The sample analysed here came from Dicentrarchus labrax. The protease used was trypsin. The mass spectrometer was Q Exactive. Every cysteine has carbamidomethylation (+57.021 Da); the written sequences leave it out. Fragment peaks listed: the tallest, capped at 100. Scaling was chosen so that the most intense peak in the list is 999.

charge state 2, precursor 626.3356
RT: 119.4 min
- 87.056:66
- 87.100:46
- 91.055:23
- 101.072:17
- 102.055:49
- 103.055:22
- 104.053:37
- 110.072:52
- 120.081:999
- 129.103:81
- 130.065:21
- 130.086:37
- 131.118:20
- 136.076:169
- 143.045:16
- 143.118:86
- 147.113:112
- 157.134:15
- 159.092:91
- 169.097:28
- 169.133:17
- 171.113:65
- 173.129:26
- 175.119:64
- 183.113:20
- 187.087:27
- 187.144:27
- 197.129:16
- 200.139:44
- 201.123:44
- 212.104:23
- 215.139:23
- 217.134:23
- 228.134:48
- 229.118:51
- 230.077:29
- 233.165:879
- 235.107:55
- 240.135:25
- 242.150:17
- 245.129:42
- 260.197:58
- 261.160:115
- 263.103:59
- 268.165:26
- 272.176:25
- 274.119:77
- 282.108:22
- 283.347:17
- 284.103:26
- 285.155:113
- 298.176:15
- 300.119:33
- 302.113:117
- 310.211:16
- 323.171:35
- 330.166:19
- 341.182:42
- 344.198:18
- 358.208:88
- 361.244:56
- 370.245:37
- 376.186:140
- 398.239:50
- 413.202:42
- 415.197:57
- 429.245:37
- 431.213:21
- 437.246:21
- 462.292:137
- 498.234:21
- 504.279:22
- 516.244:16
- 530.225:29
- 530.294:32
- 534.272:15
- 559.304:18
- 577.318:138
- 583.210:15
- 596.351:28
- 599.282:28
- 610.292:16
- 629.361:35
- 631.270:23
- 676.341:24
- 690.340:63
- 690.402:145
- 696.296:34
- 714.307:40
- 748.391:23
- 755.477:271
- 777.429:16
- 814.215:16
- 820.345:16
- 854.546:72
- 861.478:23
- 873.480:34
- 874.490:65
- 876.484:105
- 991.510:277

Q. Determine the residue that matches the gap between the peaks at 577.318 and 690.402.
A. Gap: 113.084 | Match: leucine or isoleucine (L/I) | Residue mass: 113.084

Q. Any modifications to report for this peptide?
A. No, none.

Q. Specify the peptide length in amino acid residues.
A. A total of 10 residues.

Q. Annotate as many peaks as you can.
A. 120.081 (imm(F)); 233.165 (a2); 991.510 (y8); 690.402 (y6); 376.186 (b3); 577.318 (y5); 462.292 (y4); 302.113 (int DW); 261.160 (b2); 147.113 (y1); 876.484 (y7); 159.092 (imm(W)); 129.103 (y1-H2O); 274.119 (int DW-CO); 260.197 (y2); 415.197 (int IDW); 361.244 (y3); 229.118 (int ID); 201.123 (int ID-CO); 130.086 (y1-NH3); 530.225 (int DWID); 187.144 (int TI-CO); 215.139 (int TI); 431.213 (int IDTT); 330.166 (int IDT); 559.304 (y5-H2O); 516.244 (int WIDT); 197.129 (int TI-H2O)

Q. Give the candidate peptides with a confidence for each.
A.
#1 FIDWIDTTIK: 0.99
Probable co-eluting peptide: VASTVASLTGLPFVTAPNK, 3+, precursor 625.02. Ions: 171.113 (b2); 358.208 (y3); 429.245 (y4); 530.294 (y5); 629.361 (y6); 873.480 (y8)